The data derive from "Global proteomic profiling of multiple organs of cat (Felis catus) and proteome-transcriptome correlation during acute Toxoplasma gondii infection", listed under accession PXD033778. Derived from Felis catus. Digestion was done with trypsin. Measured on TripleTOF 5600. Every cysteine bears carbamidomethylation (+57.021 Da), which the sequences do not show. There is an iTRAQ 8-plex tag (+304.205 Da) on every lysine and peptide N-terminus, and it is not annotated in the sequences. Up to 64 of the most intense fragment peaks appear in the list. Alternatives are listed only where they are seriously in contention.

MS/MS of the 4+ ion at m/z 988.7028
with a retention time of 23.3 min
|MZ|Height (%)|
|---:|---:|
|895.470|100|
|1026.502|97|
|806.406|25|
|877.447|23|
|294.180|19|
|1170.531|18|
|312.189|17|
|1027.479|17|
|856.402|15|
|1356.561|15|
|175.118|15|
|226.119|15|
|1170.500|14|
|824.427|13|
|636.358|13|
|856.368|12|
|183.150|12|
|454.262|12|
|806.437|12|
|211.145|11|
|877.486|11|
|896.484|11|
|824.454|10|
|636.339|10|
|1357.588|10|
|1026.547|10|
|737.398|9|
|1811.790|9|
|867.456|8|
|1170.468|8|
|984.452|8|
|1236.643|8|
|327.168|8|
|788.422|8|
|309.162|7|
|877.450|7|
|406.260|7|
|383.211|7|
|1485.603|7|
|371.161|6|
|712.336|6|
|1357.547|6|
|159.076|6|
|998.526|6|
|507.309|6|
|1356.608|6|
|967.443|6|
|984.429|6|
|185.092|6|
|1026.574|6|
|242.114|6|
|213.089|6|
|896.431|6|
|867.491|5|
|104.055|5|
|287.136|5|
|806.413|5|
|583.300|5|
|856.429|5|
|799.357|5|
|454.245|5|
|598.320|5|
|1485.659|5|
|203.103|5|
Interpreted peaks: {"104.055": "imm M", "159.076": "SA internal", "175.118": "y1", "183.150": "PL-CO internal", "185.092": "TT-H2O internal", "203.103": "TT internal", "211.145": "PL internal", "226.119": "PQ internal", "287.136": "TGQ internal", "294.180": "PLT-H2O internal", "312.189": "PLT internal", "327.168": "PQT internal", "383.211": "y3", "406.260": "b1", "454.245": "y4", "507.309": "b2", "583.300": "y5", "598.320": "PLTTGQ internal", "636.358": "b3", "712.336": "y6", "737.398": "b4", "799.357": "y7", "806.413": "b5-H2O", "824.427": "b5", "856.402": "y8", "877.450": "b6-H2O", "895.470": "b6", "984.452": "y9", "1026.502": "b7", "1170.500": "y11", "1236.643": "b9", "1356.561": "y13", "1485.603": "y14", "1811.790": "y17"}
Proposed sequence: TTETSAMPLTTGQTSAEEPQTEGEGEQGSEEAAHR (99%)
Calculated mass: 3950.7866 Da | Error: -1.2 ppm | Share of listed intensity explained: 63% | Source protein: Caldesmon 1 (CALD1, A0ABI7WYJ1) | Precursor neutral mass: 3950.782 Da | Order not fixed by the main ion series: P8-L9, T10-E18, P19-T21, G23-E24, G25-E26, A33-H34